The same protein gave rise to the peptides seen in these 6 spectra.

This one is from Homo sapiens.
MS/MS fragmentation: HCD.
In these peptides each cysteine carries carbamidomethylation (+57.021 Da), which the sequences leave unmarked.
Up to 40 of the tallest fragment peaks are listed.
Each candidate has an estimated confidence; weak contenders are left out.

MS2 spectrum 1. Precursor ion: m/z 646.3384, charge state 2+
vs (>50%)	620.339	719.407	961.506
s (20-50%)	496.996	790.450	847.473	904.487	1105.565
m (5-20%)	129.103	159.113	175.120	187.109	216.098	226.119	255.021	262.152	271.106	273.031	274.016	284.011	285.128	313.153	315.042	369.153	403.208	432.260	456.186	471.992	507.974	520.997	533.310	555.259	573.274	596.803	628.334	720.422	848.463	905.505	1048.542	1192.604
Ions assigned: y6 = 620.339; y7 = 719.407; y11 = 961.506; y10 = 904.487; y13 = 1105.565; y9 = 847.473; y8 = 790.450; y14 = 1192.604; y12 = 1048.542; y5 = 533.310; b2 = 187.109; a2 = 159.113; b8-H2O = 555.259; y1 = 175.120; y4 = 432.260; b3-H2O = 226.119; y2 = 262.152; y14²⁺ = 596.803; b4-H2O = 313.153; b8 = 573.274
Plausible peptides:
* VSGSGGGAVSTGLSR, 99%

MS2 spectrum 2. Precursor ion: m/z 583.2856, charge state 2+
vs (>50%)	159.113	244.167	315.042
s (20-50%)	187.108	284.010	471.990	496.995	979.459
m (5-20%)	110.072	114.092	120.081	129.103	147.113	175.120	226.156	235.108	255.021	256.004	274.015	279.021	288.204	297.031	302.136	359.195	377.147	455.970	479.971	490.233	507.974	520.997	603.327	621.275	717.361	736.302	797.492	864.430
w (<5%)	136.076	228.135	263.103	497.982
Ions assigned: a2 = 159.113; y2 = 244.167; y8 = 979.459; b2 = 187.108; y4 = 490.233; b3 = 302.136; F immonium = 120.081; int(DFN) = 377.147; y6 = 717.361; y7 = 864.430; y1-H2O = 129.103; y1 = 147.113; int(DF-CO) = 235.108; y2-H2O = 226.156; y3 = 359.195; int(NL) = 228.135; int(DF) = 263.103
Plausible peptides:
* SVDFNLMDPK, 99%

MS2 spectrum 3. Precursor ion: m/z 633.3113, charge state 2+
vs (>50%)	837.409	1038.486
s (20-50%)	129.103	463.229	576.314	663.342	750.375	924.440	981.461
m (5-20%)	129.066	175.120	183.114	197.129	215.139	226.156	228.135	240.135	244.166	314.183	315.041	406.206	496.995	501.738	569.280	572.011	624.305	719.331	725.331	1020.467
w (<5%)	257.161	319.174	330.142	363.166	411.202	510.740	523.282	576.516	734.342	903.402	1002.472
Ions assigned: y12 = 1038.486; y9 = 837.409; y5 = 463.229; y11 = 981.461; y8 = 750.375; y10 = 924.440; y7 = 663.342; y6 = 576.314; prec-H2O²⁺ = 624.305; b3 = 228.135; y13²⁺ = 569.280; b2 = 129.066; y4 = 406.206; y1 = 175.120; y12-H2O = 1020.467; b6-H2O = 411.202; y12-H2O²⁺ = 510.740; y3 = 319.174
Plausible peptides:
* AGVGGSSSSLGSGSR, 99%

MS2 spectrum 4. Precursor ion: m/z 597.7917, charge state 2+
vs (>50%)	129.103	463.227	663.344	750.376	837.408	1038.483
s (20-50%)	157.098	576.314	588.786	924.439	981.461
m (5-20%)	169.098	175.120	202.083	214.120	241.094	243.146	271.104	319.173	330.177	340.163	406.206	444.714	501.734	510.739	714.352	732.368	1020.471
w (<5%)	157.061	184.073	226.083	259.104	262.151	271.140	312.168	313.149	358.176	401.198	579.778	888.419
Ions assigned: y12 = 1038.483; y5 = 463.227; a2 = 129.103; y9 = 837.408; y8 = 750.376; y7 = 663.344; y6 = 576.314; y10 = 924.439; b2 = 157.098; y11 = 981.461; prec-H2O²⁺ = 588.786; y1 = 175.120; y4 = 406.206; y3 = 319.173; b13 = 1020.471; y12-H2O²⁺ = 510.739; int(GGS) = 202.083; b3 = 214.120; a5 = 330.177; a4 = 243.146; y8-H2O = 732.368; b5-H2O = 340.163; b5 = 358.176; b4 = 271.140; int(GGS-H2O) = 184.073; y2 = 262.151
Plausible peptides:
* GVGGSSSSLGSGSR, 99%

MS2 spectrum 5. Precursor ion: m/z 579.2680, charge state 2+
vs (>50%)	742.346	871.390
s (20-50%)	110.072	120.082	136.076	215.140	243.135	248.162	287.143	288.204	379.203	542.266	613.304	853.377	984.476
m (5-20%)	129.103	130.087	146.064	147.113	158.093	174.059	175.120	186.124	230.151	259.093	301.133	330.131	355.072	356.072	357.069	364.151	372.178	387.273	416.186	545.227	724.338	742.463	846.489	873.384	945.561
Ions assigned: y7 = 871.390; y6 = 742.346; y2 = 248.162; y3 = 379.203; int(IE) = 243.135; int(IE-CO) = 215.140; y5 = 613.304; Y immonium = 136.076; y4 = 542.266; y7-H2O = 853.377; y8 = 984.476; b2 = 287.143; y1-H2O = 129.103; y1 = 147.113; a1 = 146.064; y6-H2O = 724.338; int(EEA) = 330.131; int(IEE) = 372.178; b3 = 416.186; b1 = 174.059; int(EE) = 259.093; int(EAY) = 364.151; y1-NH3 = 130.087; b4 = 545.227; y2-H2O = 230.151
Plausible peptides:
* (ac)-MIEEAYMTK, 99%

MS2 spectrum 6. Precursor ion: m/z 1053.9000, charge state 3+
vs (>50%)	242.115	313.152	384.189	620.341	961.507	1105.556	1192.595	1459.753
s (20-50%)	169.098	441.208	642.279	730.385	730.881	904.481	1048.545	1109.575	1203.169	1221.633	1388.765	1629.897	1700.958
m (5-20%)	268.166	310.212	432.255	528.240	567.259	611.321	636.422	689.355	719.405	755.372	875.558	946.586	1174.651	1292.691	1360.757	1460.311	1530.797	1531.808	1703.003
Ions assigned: y17 = 1459.753; b3 = 313.152; b4 = 384.189; y14 = 1192.595; y13 = 1105.556; b2 = 242.115; y6 = 620.341; y11 = 961.507; b8 = 642.279; b5 = 441.208; y12 = 1048.545; y17²⁺ iso1 = 730.881; y17²⁺ = 730.385; y27²⁺ = 1203.169; b14 = 1221.633; y32²⁺ = 1388.765; y10 = 904.481; b18 = 1629.897; b19 = 1700.958; int(AP) = 169.098; y7 = 719.405; y26²⁺ = 1174.651; b6 = 528.240; b9 = 755.372; int(VAP) = 268.166; int(PVL) = 310.212; b7-H2O = 567.259; y18 iso1 = 1531.808; y4 = 432.255; y18 = 1530.797; b14²⁺ = 611.321
Plausible peptides:
* (ac)-AQAAGSGGLGGPVRPVLVAPAVSGSGGGAVSTGLSR, 90%

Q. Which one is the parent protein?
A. E3 ubiquitin-protein ligase COP1 (COP1, Q8NHY2).

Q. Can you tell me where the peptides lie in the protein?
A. AQAAGSGGLGGPVRPVLVAPAVSGSGGGAVSTGLSR (53-88), VSGSGGGAVSTGLSR (74-88), AGVGGSSSSLGSGSR (97-111), GVGGSSSSLGSGSR (98-111), MIEEAYMTK (142-150), SVDFNLMDPK (518-527).

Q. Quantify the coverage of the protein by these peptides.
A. Of the 731 residues in the protein, the peptides cover 70, or 10%.